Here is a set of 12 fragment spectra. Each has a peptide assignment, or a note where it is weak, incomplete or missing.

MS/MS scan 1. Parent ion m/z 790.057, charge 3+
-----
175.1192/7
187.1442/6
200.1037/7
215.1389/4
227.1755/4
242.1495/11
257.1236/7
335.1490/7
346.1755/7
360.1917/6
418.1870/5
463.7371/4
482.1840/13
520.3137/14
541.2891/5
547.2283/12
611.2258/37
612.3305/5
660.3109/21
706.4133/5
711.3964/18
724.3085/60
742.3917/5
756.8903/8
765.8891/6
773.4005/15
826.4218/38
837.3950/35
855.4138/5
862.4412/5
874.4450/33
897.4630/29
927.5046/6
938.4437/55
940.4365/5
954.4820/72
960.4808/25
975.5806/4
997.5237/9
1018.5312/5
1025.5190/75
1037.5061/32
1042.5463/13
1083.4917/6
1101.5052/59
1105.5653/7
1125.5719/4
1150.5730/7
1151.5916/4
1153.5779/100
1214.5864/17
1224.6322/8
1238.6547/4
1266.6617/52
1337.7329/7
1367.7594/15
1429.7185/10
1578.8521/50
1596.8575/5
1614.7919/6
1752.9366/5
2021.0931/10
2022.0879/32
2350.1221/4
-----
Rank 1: MGRPVAVDAGAQLYTILEM(+15.99)C(+57.02)R selected as M+1
How sure: 99%
Peak labels: {"y1": 175.1192, "internal-TI-CO": 187.1442, "internal-AQ": 200.1037, "internal-TI": 215.1389, "internal-IL": 227.1755, "internal-QL": 242.1495, "internal-GAQ": 257.1236, "y2": 335.1490, "y3-CH4SO": 418.1870, "y3": 482.1840, "b5": 541.2891, "y4-CH4SO": 547.2283, "y4": 611.2258, "b6": 612.3305, "y5-CH4SO": 660.3109, "b7": 711.3964, "y5": 724.3085, "b15-H2O²⁺": 756.8903, "b15²⁺": 765.8891, "y6-CH4SO": 773.4005, "b8": 826.4218, "y6": 837.3950, "y7-CH4SO": 874.4450, "b9": 897.4630, "y7": 938.4437, "b10": 954.4820, "a11": 997.5237, "b11": 1025.5190, "y8-CH4SO": 1037.5061, "y8-H2O": 1083.4917, "y8": 1101.5052, "b12": 1153.5779, "y9": 1214.5864, "b13": 1266.6617, "b14": 1429.7185}

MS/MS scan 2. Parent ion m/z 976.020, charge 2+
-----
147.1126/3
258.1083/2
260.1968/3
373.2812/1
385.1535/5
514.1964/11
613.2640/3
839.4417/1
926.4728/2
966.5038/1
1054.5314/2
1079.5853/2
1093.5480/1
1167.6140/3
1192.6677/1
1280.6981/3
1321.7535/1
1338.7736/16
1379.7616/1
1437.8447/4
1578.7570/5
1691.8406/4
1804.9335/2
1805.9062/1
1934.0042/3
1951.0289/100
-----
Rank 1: C(+39.99)LQEVPNLRPTASELLK
How sure: 40%
Other contenders: other 60%
Peak labels: {"y1": 147.1126, "y2": 260.1968, "y3": 373.2812, "b3": 385.1535, "b4": 514.1964, "b5": 613.2640, "b9": 1093.5480, "y12-NH3": 1321.7535, "y12": 1338.7736, "y13": 1437.8447, "b14": 1578.7570, "b15": 1691.8406, "b16": 1804.9335, "prec": 1951.0289}

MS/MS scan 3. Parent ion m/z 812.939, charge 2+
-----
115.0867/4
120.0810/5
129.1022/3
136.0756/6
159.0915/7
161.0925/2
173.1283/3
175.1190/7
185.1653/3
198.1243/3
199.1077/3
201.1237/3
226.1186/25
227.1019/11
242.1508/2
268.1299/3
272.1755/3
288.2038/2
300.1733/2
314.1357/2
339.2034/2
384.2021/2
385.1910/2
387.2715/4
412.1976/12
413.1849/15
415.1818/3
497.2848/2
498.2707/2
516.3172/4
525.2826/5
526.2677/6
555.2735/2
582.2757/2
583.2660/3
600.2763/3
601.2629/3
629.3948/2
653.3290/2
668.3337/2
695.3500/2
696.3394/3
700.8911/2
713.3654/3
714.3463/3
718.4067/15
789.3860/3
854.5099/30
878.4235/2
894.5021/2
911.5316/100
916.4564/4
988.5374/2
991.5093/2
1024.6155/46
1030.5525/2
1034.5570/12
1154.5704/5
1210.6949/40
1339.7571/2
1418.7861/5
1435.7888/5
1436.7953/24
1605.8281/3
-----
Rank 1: TSPQ(+0.98)WLGPQIEVIR
How sure: 75%
Other contenders: TSPQWLGPQIEVIR selected as M+1 20%
The extra dalton could be deamidation or an isotope peak.
Peak labels, assuming the first: {"imm W": 159.0915, "a2": 161.0925, "y1": 175.1190, "internal-PQ-CO": 198.1243, "internal-PQ(+0.98)-CO": 199.1077, "internal-PQ": 226.1186, "internal-PQ(+0.98)": 227.1019, "internal-QI": 242.1508, "b3-H2O": 268.1299, "internal-WL-CO": 272.1755, "y2": 288.2038, "internal-WL": 300.1733, "internal-SPQ(+0.98)": 314.1357, "internal-PQI": 339.2034, "y3": 387.2715, "internal-PQ(+0.98)W": 413.1849, "b4": 415.1818, "y4": 516.3172, "internal-PQ(+0.98)WL": 526.2677, "b5": 601.2629, "y5": 629.3948, "b6-H2O": 696.3394, "b6": 714.3463, "y7": 854.5099, "y8-NH3": 894.5021, "y8": 911.5316, "y9": 1024.6155, "y10": 1210.6949, "y12-H2O": 1418.7861, "y12": 1436.7953}

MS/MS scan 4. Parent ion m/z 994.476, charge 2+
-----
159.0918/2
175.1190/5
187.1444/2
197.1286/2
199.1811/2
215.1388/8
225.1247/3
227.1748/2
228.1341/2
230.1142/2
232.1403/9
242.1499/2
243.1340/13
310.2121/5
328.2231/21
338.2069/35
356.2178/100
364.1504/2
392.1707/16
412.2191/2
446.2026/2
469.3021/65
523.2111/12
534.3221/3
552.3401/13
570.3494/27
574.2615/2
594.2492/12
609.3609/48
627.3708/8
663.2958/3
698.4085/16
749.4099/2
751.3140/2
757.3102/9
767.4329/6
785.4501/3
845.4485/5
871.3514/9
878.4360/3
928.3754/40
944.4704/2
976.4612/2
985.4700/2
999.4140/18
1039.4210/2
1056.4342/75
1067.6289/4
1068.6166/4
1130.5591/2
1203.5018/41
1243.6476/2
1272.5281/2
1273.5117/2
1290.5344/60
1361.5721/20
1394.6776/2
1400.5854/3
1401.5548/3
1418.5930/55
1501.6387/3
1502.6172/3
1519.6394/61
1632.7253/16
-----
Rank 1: (+27.99)-ITIITGASFGAGNYAMC(+57.02)GR
How sure: 80%
Other contenders: IT(+27.99)IITGASFGAGNYAMC(+57.02)GR 5%
Same sequence; the site is what is uncertain.
Peak labels, assuming the first: {"y1": 175.1190, "internal-II-CO": 199.1811, "a2": 215.1388, "b2-H2O": 225.1247, "internal-II": 227.1748, "internal-TGA": 230.1142, "y2": 232.1403, "b2": 243.1340, "a3": 328.2231, "b3-H2O": 338.2069, "b3": 356.2178, "y3": 392.1707, "b4": 469.3021, "y4": 523.2111, "b5-H2O": 552.3401, "b5": 570.3494, "y5": 594.2492, "b6-H2O": 609.3609, "b6": 627.3708, "b7": 698.4085, "y15-H2O²⁺": 751.3140, "y6": 757.3102, "b8-H2O": 767.4329, "y7": 871.3514, "y8": 928.3754, "prec-H2O²⁺": 985.4700, "y9": 999.4140, "y10": 1056.4342, "y11": 1203.5018, "y12-H2O": 1272.5281, "y12-NH3": 1273.5117, "y12": 1290.5344, "y13": 1361.5721, "y14-H2O": 1400.5854, "y14-NH3": 1401.5548, "y14": 1418.5930, "y15-H2O": 1501.6387, "y15-NH3": 1502.6172, "y15": 1519.6394, "y16": 1632.7253}

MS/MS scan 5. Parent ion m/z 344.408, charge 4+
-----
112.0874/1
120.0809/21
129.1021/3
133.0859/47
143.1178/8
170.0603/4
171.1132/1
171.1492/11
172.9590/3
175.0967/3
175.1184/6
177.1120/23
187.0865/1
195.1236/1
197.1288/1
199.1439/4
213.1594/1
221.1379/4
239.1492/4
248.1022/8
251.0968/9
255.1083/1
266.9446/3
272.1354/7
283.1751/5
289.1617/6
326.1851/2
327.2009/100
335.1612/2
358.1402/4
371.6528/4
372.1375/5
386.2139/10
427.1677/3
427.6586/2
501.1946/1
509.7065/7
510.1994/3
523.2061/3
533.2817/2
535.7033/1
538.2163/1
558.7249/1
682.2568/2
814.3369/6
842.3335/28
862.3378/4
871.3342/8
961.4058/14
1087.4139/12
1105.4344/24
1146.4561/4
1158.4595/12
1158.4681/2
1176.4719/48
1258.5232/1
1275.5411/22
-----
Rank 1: VVASFEGNFPNR and a calcium ion in place of two protons (+37.947 Da), position not fixed by the fragments
How sure: 90%
Peak labels: {"imm R-NH3": 112.0874, "imm F": 120.0809, "internal-VA-CO": 143.1178, "internal-VA": 171.1132, "a2": 171.1492, "y1": 175.1184, "b2": 199.1439, "y2-NH3": 272.1354, "y2": 289.1617, "y3": 386.2139, "y7-H2O²⁺": 427.1677, "y7-NH3²⁺": 427.6586, "y8-NH3²⁺": 501.1946, "y8²⁺": 509.7065, "y4": 533.2817, "a8": 814.3369, "b8": 842.3335, "y7": 871.3342, "y9": 1105.4344, "y10-H2O": 1158.4681, "y10": 1176.4719, "y11-NH3": 1258.5232, "y11": 1275.5411}

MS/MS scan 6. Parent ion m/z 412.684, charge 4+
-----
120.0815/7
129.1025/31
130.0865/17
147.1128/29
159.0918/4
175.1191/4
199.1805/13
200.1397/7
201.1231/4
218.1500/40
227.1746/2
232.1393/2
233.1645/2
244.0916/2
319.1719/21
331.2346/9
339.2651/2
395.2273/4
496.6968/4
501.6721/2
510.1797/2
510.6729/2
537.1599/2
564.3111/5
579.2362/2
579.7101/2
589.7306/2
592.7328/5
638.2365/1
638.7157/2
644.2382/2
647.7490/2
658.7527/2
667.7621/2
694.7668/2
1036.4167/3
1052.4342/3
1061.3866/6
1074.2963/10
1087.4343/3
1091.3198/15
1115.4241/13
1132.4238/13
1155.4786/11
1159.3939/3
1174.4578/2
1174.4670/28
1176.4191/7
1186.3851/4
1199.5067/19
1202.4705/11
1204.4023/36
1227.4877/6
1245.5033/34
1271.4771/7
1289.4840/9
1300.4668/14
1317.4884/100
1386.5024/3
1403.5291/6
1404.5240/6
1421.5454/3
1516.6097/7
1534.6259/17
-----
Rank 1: unassigned

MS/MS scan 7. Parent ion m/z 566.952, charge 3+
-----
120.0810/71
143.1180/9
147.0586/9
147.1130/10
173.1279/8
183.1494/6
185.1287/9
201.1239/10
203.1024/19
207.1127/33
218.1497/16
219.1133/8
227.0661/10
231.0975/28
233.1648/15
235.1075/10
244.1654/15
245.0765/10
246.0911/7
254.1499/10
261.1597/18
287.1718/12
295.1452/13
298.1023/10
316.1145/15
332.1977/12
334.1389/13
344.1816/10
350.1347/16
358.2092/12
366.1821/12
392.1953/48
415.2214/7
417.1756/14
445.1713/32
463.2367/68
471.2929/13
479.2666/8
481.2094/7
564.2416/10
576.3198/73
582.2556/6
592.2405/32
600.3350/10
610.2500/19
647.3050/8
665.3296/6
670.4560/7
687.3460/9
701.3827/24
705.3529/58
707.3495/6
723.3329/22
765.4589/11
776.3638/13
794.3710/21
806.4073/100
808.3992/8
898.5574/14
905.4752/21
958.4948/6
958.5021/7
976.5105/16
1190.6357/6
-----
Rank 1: EDAFFLAVTELAC(+71.04)AK
How sure: 90%
Peak labels: {"imm F": 120.0810, "y1": 147.1130, "internal-LA": 185.1287, "y2-NH3": 201.1239, "internal-TE-CO": 203.1024, "y2": 218.1497, "internal-AF": 219.1133, "b2-H2O": 227.0661, "internal-TE": 231.0975, "internal-FL-CO": 233.1648, "b2": 245.0765, "internal-AC(+71.04)": 246.0911, "internal-FL": 261.1597, "internal-FF": 295.1452, "b3-H2O": 298.1023, "b3": 316.1145, "internal-FLA": 332.1977, "internal-DAF": 334.1389, "y6-H2O²⁺": 344.1816, "internal-AFF": 366.1821, "y3": 392.1953, "internal-TELA": 415.2214, "b4-H2O": 445.1713, "y4": 463.2367, "internal-AFFL": 479.2666, "internal-DAFF": 481.2094, "y5": 576.3198, "a5": 582.2556, "b5-H2O": 592.2405, "b5": 610.2500, "y6-H2O": 687.3460, "y6": 705.3529, "b6": 723.3329, "b7-H2O": 776.3638, "b7": 794.3710, "y7": 806.4073, "y8": 905.4752, "y9-H2O": 958.5021, "y9": 976.5105}

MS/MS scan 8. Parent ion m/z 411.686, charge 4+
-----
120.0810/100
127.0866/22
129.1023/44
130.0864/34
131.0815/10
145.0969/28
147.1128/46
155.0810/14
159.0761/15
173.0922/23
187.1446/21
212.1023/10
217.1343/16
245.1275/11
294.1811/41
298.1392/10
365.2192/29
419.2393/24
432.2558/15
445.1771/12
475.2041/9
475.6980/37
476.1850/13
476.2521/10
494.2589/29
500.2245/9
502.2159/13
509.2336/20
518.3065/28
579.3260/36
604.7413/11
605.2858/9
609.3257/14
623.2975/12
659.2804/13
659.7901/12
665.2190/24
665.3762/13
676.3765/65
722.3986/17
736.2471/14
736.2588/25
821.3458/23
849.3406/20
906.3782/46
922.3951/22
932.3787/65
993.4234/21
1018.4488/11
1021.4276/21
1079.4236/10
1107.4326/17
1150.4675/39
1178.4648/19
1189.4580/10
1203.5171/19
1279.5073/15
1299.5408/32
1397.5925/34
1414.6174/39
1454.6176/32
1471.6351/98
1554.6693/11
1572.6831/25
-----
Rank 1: ATGPNGEALTAEEAFK, carrying a calcium ion in place of two protons (+37.947 Da) at an undetermined site
How sure: 90%
Peak labels: {"imm F": 120.0810, "y1-H2O": 129.1023, "y1-NH3": 130.0864, "internal-TG-CO": 131.0815, "a2": 145.0969, "y1": 147.1128, "b2-H2O": 155.0810, "internal-TG": 159.0761, "b2": 173.0922, "b3-H2O": 212.1023, "y2": 294.1811, "y3": 365.2192, "y4-H2O": 476.2521, "y4": 494.2589, "y5-H2O": 605.2858, "y5": 623.2975, "y12²⁺": 659.2804, "b7": 665.2190, "b8": 736.2588, "a9": 821.3458, "b9": 849.3406, "b10-H2O": 932.3787, "a11": 993.4234, "b11": 1021.4276, "b12": 1150.4675, "y11": 1203.5171, "b13": 1279.5073, "y12-H2O": 1299.5408, "y13-NH3": 1397.5925, "y13": 1414.6174, "y14-NH3": 1454.6176, "y14": 1471.6351, "y15-H2O": 1554.6693, "y15": 1572.6831}

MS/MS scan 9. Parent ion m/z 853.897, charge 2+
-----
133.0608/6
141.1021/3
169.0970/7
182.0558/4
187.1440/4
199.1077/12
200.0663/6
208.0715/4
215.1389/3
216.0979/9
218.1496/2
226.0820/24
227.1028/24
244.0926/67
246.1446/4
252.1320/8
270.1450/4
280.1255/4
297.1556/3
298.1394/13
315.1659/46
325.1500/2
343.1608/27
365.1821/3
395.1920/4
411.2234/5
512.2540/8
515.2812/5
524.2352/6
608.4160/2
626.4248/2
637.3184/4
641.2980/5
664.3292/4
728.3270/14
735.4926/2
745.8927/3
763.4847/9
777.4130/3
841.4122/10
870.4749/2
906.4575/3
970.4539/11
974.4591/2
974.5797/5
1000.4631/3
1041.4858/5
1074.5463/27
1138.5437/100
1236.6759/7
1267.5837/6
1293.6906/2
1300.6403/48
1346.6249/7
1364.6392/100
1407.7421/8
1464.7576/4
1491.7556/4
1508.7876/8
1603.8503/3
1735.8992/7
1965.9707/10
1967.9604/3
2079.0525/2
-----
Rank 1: (+27.99)-TNVPEPAELSEFM(+15.99)AK
How sure: 85%
Other contenders: T(+27.99)NVPEPAELSEFM(+15.99)AK 5%
Same sequence; the site is what is uncertain.
Peak labels, assuming the first: {"internal-PA-CO": 141.1021, "internal-PA": 169.0970, "internal-PE-CO": 199.1077, "a2": 216.0979, "y2": 218.1496, "b2-H2O": 226.0820, "internal-PE": 227.1028, "b2": 244.0926, "internal-EPA": 298.1394, "a3": 315.1659, "b3-H2O": 325.1500, "b3": 343.1608, "y3": 365.1821, "internal-PEPA": 395.1920, "internal-PAEL": 411.2234, "y4": 512.2540, "internal-PEPAE": 524.2352, "internal-PEPAEL": 637.3184, "y5": 641.2980, "y6-CH4SO": 664.3292, "y6": 728.3270, "y7-CH4SO": 777.4130, "y7": 841.4122, "y8-CH4SO": 906.4575, "y8": 970.4539, "y9": 1041.4858, "y10-CH4SO": 1074.5463, "y10": 1138.5437, "y11": 1267.5837, "y12-CH4SO": 1300.6403, "y12-H2O": 1346.6249, "y12": 1364.6392}

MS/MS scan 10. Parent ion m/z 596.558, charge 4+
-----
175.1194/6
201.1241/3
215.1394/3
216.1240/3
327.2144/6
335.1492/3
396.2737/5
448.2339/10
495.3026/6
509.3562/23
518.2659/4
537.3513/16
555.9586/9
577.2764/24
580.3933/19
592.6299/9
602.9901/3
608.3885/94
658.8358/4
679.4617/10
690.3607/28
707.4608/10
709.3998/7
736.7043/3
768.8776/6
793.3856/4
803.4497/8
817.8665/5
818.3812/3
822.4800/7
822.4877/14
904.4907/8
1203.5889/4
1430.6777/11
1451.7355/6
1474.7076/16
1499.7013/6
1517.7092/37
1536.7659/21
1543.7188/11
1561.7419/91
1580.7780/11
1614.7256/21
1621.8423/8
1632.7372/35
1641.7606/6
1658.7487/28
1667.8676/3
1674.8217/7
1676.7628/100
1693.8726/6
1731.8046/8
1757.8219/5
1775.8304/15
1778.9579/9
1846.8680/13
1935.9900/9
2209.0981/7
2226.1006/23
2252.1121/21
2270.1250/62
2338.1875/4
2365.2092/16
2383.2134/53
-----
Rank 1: none found

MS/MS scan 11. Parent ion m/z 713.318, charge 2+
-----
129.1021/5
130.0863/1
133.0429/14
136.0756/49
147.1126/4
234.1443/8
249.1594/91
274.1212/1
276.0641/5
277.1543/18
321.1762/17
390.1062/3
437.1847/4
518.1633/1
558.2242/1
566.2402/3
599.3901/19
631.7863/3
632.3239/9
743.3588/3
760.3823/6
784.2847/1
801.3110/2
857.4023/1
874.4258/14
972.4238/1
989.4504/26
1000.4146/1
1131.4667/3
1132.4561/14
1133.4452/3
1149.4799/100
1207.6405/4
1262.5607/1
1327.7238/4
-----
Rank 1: YIC(+57.02)DNQD(-18.01)TISSK
How sure: 75%
Other contenders: YIC(+57.02)DNQDT(-18.01)ISSK 10%
Same sequence; the site is what is uncertain.
Peak labels, assuming the first: {"y1-H2O": 129.1021, "y1-NH3": 130.0863, "imm C(cam)": 133.0429, "imm Y": 136.0756, "y1": 147.1126, "y2": 234.1443, "a2": 249.1594, "internal-IC(+57.02)": 274.1212, "internal-C(+57.02)D": 276.0641, "b2": 277.1543, "y3": 321.1762, "internal-C(+57.02)DN": 390.1062, "b3": 437.1847, "internal-C(+57.02)DNQ": 518.1633, "y10-H2O²⁺": 566.2402, "y11²⁺": 631.7863, "y6": 632.3239, "y7-NH3": 743.3588, "y7": 760.3823, "y8-NH3": 857.4023, "y8": 874.4258, "y9-NH3": 972.4238, "y9": 989.4504, "y10-H2O": 1131.4667, "y10-NH3": 1132.4561, "y10": 1149.4799, "y11": 1262.5607}

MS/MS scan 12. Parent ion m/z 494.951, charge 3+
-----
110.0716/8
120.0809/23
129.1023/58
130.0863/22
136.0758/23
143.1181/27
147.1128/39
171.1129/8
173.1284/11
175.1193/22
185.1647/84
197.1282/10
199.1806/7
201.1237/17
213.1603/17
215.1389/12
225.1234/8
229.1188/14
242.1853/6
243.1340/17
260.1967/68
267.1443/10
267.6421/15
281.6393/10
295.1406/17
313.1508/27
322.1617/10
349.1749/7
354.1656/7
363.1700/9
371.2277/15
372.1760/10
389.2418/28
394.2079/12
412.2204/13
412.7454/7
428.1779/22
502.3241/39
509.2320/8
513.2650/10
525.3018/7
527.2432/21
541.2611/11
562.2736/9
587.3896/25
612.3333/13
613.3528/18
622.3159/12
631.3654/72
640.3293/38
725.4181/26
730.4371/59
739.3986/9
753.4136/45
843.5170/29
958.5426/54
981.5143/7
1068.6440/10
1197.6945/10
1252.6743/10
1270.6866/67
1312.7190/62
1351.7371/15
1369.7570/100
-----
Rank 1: LVD(-18.01)SKDIVELELK
How sure: 80%
Other contenders: LVDS(-18.01)KDIVELELK 5%; other 15%
Same sequence; the site is what is uncertain.
Peak labels, assuming the first: {"y1-H2O": 129.1023, "y1-NH3": 130.0863, "y1": 147.1128, "a2": 185.1647, "internal-DI-CO": 201.1237, "b2": 213.1603, "internal-EL-CO": 215.1389, "internal-EL-H2O": 225.1234, "internal-DI": 229.1188, "y2-H2O": 242.1853, "internal-EL": 243.1340, "y2": 260.1967, "internal-D(-18.01)SK-H2O": 295.1406, "internal-D(-18.01)SK": 313.1508, "internal-ELE-H2O": 354.1656, "y3-H2O": 371.2277, "internal-ELE": 372.1760, "y3": 389.2418, "internal-VD(-18.01)SK": 412.2204, "internal-D(-18.01)SKD": 428.1779, "y4": 502.3241, "b5": 525.3018, "b11²⁺": 612.3333, "y5-H2O": 613.3528, "b6-H2O": 622.3159, "y5": 631.3654, "b6": 640.3293, "a7": 725.4181, "y6": 730.4371, "b7": 753.4136, "y7": 843.5170, "y8": 958.5426, "b9": 981.5143, "y11-H2O": 1252.6743, "y11": 1270.6866, "y12-H2O": 1351.7371, "y12": 1369.7570}

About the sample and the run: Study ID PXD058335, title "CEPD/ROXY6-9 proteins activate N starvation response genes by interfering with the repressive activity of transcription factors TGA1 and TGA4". Sample origin: Arabidopsis thaliana. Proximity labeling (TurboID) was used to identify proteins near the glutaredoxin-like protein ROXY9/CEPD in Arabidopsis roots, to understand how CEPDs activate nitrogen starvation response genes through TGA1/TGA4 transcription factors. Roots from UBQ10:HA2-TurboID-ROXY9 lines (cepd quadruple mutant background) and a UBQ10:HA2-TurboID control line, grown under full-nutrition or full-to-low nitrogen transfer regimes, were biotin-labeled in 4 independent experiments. Enzyme used for proteolysis: trypsin. The measurements were made on Q Exactive HF. The software merged each recognised isotope cluster into one peak at charge 1.